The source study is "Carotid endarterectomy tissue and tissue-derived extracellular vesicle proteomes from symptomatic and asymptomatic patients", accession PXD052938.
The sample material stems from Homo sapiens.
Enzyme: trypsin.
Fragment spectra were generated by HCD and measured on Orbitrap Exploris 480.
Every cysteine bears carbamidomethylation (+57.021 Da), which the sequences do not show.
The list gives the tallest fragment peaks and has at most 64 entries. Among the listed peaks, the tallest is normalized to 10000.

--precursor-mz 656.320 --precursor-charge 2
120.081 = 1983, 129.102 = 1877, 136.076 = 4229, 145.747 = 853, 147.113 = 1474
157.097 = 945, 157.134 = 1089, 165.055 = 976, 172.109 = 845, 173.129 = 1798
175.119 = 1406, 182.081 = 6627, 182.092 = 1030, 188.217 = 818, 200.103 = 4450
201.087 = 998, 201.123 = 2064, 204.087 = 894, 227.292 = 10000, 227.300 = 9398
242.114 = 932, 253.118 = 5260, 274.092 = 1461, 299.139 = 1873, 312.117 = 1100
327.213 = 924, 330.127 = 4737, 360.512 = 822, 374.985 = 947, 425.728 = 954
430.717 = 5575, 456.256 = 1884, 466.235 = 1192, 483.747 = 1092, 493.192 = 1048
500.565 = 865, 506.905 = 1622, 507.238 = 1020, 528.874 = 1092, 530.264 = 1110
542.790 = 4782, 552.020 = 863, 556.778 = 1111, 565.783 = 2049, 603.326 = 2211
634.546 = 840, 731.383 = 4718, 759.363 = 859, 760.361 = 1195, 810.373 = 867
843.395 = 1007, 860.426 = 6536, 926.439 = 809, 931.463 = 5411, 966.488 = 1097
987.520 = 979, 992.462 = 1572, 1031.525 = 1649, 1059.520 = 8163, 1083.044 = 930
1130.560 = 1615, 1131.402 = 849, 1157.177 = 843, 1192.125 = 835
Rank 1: RAVEFQEAQAY
How sure: high, 99%
Next best: none
Modifications: none
Matched intensity: 49%
Backbone bonds with an ion: 8 of 10
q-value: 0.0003
Neutral mass: 1310.625 Da
Peaks accounted for: F immonium at 120.081 | Y immonium at 136.076 | int. AQ-CO at 172.109 | y1 at 182.081 | int. AQ at 200.103 | int. EA at 201.087 | y2 at 253.118 | b3 at 327.213 | b7^2 at 430.717 | b4 at 456.256 | b8^2 at 466.235 | b9^2 at 530.264 | b10-H2O^2 at 556.778 | b10^2 at 565.783 | b5 at 603.326 | b6 at 731.383 | b7-NH3 at 843.395 | b7 at 860.426 | b8 at 931.463 | a9 at 1031.525 | b9 at 1059.520 | b10 at 1130.560